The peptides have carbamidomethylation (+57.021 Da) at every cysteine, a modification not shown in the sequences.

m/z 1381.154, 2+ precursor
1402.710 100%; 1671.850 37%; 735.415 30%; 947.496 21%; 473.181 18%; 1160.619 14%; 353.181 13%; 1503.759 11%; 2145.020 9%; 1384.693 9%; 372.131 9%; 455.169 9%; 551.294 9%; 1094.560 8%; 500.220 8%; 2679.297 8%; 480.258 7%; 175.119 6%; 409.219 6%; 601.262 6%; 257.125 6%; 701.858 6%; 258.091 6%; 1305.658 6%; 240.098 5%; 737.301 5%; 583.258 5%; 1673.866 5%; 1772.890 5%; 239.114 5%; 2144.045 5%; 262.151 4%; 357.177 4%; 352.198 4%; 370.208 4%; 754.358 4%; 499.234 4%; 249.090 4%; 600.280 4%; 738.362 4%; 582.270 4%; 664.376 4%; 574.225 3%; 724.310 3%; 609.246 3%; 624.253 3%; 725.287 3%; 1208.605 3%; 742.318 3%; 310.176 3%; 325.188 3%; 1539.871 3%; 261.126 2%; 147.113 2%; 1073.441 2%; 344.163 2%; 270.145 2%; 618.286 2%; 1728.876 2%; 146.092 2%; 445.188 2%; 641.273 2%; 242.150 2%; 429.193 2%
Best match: QQLM[Oxidation]TPCNTPATPPNFPDALAAFSR 0.99
Formula: C120H185N33O38S2
Monoisotopic mass: 2760.3000 Da
Backbone bonds with an ion: 18 of 24
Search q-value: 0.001
Observed mass: 2760.293 Da
Fragment assignments:
* 175.119 = y1
* 239.114 = b2-H2O
* 240.098 = b2-NH3
* 242.150 = internal QL
* 249.090 = internal M[Oxidation]T
* 257.125 = b2
* 258.091 = internal PC
* 261.126 = internal LM[Oxidation]
* 262.151 = y2
* 270.145 = internal TPA
* 352.198 = b3-H2O
* 353.181 = b3-NH3
* 370.208 = b3
* 372.131 = internal PCN
* 409.219 = y3
* 473.181 = internal TPCN
* 480.258 = y4
* 499.234 = b4-H2O
* 500.220 = b4-NH3
* 551.294 = y5
* 600.280 = b5-H2O
* 601.262 = b5-NH3
* 618.286 = b5
* 641.273 = internal PCNTPA
* 664.376 = y6
* 701.858 = y13++
* 735.415 = y7
* 947.496 = y9
* 1073.441 = b9-NH3
* 1094.560 = y10
* 1208.605 = y11
* 1305.658 = y12
* 1384.693 = y13-H2O
* 1402.710 = y13
* 1503.759 = y14
* 1671.850 = y16
* 1772.890 = y17

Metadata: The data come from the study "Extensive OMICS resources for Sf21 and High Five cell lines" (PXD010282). The study's record names Spodoptera frugiperda and Trichoplusia ni. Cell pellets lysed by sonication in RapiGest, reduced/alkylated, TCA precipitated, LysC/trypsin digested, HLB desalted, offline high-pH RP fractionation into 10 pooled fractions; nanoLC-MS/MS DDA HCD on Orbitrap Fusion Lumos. The sample was digested using trypsin. Multiply charged fragments may be listed at their singly charged m/z, since the data were charge-deconvoluted.